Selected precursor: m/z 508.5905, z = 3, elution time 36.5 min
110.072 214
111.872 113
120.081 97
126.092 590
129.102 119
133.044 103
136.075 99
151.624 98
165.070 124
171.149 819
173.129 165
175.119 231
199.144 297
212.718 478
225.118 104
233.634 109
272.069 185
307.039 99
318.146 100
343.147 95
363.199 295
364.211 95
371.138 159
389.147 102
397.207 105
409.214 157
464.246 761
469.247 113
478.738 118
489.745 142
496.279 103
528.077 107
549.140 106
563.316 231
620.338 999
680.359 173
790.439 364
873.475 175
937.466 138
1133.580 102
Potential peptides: {"VVEC[Carbamidomethyl]VM[Oxidation]K[Acetyl]GVTSTR": "confident"}
PTMs: carbamidomethylation on C4, oxidation on M6 and acetylation on K7
Calculated monoisotopic mass: 1522.7484 Da
Error: +0.9 ppm
Explained intensity: 62%
Bonds covered: 8 of 12
From protein: Fatty acid-binding protein, adipocyte (Fabp4, P04117)
Position in protein: 115-127
Termini: one end was not made by the enzyme
Peak annotations: 126.092 -> imm. K(ac)-NH3, 133.044 -> imm. C(cam), 171.149 -> a2+, 175.119 -> y1+, 199.144 -> b2+, 318.146 -> internal M[Oxidation]K[Acetyl], 363.199 -> y3+, 371.138 -> internal VEC[Carbamidomethyl]-H2O, 389.147 -> internal VEC[Carbamidomethyl], 464.246 -> y4+, 469.247 -> y8++, 563.316 -> y5+, 620.338 -> y6+, 790.439 -> y7+, 873.475 -> y8-CH4SO+, 937.466 -> y8+

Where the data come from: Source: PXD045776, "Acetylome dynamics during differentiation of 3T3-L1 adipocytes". This sample is of Mus musculus origin. Sample details: strain: 3T3-L1; material: differentiating adipocyte cells; extract: acetyl-lysine peptide immunoaffinity enrichment. Proteins were digested with trypsin. Data were collected on Q Exactive HF.